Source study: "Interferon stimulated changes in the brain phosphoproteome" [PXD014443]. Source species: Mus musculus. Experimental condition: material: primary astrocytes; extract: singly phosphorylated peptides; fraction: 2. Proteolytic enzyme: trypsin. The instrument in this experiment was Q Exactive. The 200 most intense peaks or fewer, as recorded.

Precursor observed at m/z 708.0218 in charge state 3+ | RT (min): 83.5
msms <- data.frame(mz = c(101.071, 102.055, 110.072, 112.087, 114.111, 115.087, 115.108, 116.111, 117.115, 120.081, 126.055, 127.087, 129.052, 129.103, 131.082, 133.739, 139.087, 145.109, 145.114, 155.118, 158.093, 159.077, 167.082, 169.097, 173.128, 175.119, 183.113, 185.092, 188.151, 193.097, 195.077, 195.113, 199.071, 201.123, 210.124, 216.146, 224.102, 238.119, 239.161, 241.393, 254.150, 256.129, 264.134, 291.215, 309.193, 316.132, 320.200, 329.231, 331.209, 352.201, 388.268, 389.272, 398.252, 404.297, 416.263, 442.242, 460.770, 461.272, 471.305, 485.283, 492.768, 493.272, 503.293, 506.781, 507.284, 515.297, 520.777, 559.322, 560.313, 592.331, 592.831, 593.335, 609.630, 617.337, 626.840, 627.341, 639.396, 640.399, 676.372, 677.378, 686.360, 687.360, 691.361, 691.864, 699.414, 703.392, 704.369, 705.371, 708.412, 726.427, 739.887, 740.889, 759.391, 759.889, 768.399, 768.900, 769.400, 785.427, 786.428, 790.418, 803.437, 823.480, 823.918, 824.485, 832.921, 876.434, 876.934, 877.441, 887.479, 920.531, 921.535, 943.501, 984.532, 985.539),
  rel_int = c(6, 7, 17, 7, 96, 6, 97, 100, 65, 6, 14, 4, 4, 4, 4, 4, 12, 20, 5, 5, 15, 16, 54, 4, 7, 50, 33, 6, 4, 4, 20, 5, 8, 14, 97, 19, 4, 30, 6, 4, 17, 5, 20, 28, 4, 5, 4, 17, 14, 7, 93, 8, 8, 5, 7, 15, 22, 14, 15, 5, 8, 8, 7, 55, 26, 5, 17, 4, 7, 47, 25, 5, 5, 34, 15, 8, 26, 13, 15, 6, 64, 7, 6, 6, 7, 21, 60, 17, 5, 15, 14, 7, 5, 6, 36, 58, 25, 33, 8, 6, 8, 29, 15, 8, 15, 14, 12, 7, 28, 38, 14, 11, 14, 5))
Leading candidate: (itraq4)-ALSSGGSVAS(ph)PPPSPAM(ox)PK(itraq4)
Est. probability: 0.99
Modifications: an iTRAQ 4-plex tag on the N-terminus, phosphorylation on S10, oxidation on M17 and an iTRAQ 4-plex tag on K19
Elemental formula: C83[13C]6H149N22[15N]2O31PS
Mass error: +0.7 ppm
Matched intensity: 55%
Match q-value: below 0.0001
Protein match: GRB10-interacting GYF protein 1 (Gigyf1, Q99MR1)
Residues: 15-33
Organism: Mus musculus
Explained peaks:
- y1, 291.22
- y2, 388.27
- y5, 703.39
- y5^2, 352.20
- y6, 790.42
- y7, 887.48
- y8, 984.53
- y8^2, 492.77
- b1, 216.15
- b2, 329.23
- b3, 416.26
- b4, 503.29
- b5, 560.31
- b6, 617.34
- b7, 704.37
- b8, 803.44
- y3-CH4SO, 471.31
- y5-CH4SO, 639.40
- y5-CH4SO^2, 320.20
- y6-CH4SO, 726.43
- y7-CH4SO, 823.48
- y8-CH4SO, 920.53
- y8-CH4SO^2, 460.77
- b3-H2O, 398.25
- b4-H2O, 485.28
- b7-H2O, 686.36
- b8-H2O, 785.43
- b10-H3PO4, 943.50
- a1, 188.15
- a7, 676.37
- int. SPA-H2O, 238.12
- int. SPA, 256.13
- int. PAM(ox), 316.13
- intact tag, 145.11
- reporter, 114.11
- reporter, 115.11
- reporter, 116.11
- reporter, 117.12
- y2 M+1, 389.27
- y8-CH4SO^2 M+1, 461.27
- y8^2 M+1, 493.27
- y5-CH4SO M+1, 640.40
- a7 M+1, 677.38
- b7-H2O M+1, 687.36
- b7 M+1, 705.37
- b8-H2O M+1, 786.43
- y7-CH4SO M+1, 824.49
- y8-CH4SO M+1, 921.54
- y8 M+1, 985.54